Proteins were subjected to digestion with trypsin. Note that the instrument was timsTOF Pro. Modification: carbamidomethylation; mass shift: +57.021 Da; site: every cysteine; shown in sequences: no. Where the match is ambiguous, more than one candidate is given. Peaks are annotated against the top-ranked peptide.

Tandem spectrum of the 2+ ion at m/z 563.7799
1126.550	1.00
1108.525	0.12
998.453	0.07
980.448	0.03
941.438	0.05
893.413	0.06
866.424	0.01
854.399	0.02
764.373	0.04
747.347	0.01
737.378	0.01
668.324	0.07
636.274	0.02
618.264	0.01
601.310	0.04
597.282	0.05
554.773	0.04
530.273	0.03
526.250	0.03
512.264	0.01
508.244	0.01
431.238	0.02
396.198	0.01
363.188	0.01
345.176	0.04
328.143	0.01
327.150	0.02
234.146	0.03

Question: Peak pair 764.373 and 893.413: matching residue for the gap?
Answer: Delta = 129.040; match: glutamate (E) (residue mass 129.043).

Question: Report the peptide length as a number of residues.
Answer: The peptide has 10 residues.

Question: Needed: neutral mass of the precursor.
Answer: It is 1125.545 Da, since (m/z − 1.00728) × 2 gives that value.

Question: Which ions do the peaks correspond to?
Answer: 234.146 is y2 +SK; 363.188 is y3 +E; 526.250 is y4 +Y; 597.282 is y5 +A; 668.324 is y6 +A; 854.399 is y7 +W; 941.438 is y8 +S; 998.453 is y9 +G; 530.273 is b5; 601.310 is b6 +A; 764.373 is b7 +Y; 893.413 is b8 +E; 980.448 is b9 +S; 345.176 is y3-18; 508.244 is y4-18; 512.264 is b5-18; 747.347 is b7-17; 554.773 is precursor-18^2; 1126.550 is precursor

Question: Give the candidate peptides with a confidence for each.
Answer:
- KGSWAAYESK: secure